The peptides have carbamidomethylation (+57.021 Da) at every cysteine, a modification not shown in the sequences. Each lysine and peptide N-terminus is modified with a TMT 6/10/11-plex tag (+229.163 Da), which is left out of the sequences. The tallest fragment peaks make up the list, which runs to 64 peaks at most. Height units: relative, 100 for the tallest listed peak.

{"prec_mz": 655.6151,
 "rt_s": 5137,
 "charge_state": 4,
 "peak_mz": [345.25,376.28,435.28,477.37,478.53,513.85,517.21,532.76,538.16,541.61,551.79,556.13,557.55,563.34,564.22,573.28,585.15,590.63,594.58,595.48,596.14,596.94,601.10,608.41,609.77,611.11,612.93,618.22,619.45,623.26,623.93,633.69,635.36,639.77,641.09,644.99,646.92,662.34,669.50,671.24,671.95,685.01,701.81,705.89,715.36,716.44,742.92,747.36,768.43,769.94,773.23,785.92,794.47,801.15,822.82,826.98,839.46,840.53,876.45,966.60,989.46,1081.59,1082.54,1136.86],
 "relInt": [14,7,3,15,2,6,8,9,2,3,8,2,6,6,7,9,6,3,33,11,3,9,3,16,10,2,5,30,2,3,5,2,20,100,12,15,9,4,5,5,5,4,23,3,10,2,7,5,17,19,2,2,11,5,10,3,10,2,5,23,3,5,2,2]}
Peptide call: KQM[Oxidation]IVDVIHGGQACMTK (99%)
Formula: C104[13C]12H198N27[15N]3O31S3; Error: -0.1 ppm; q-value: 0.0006; Precursor neutral mass: 2618.431 Da
What each peak is: {"376.28": "y1", "477.37": "y2", "608.41": "y3", "768.43": "y4", "839.46": "y5", "1081.59": "y8", "609.77": "y9(2+)", "822.82": "y13(2+)", "644.99": "b7(2+)", "701.81": "b8(2+)", "769.94": "b9(2+)", "826.98": "b11(2+)", "594.58": "b12(3+)", "618.22": "b13(3+)", "478.53": "y2 iso1", "840.53": "y5 iso1", "1082.54": "y8 iso1"}

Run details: The material is from Paratrimastix pyriformis. Sample details: material: cells; tmt channels: differential centrifugation subcellular fractions (LOPIT). Digestion protease: trypsin. Instrument: Orbitrap Fusion (fragmentation by CID). Fragment tolerance: 0.5 m/z.